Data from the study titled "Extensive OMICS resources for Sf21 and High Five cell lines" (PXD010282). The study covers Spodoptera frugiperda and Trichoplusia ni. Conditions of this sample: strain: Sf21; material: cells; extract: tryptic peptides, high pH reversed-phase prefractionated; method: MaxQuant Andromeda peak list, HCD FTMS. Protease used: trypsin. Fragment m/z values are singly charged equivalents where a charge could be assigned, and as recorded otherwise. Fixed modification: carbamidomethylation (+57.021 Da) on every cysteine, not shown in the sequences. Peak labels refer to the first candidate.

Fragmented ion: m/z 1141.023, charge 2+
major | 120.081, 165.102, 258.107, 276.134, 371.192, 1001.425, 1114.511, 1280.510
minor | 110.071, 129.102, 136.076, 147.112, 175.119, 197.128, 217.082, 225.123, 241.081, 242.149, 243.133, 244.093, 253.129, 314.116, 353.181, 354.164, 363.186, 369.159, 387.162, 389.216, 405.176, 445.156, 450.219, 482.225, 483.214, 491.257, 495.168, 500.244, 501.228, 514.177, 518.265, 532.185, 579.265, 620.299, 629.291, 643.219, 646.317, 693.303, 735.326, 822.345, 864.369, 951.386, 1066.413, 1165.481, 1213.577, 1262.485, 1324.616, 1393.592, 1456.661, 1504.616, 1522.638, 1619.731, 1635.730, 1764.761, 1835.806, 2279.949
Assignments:
y1 147.112
y3 363.186
y4 450.219
y5 579.265
y6 693.303
y7 822.345
y8 951.386
y9 1066.413
y10 1165.481
y11 1280.510
y12 1393.592
y13 1522.638
y14 1635.730
y15 1764.761
b2 276.134
b3 389.216
b5 646.317
y1-H2O 129.102
y13-H2O 1504.616
b4-NH3 500.244
b5-NH3 629.291
internal-ES 217.082
internal-EI-H2O 225.123
internal-QI 242.149
internal-EI 243.133
internal-EN 244.093
internal-QE 258.107
internal-IQE-H2O 353.181
internal-IQE 371.192
F immonium 120.081
What it could be:
  FQIQEIEIDVDEENESSEK | 99%
Mods: none | Calculated mass: 2280.0281 Da | Backbone bonds with an ion: 16 of 18 | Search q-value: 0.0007 | Observed mass: 2280.031 Da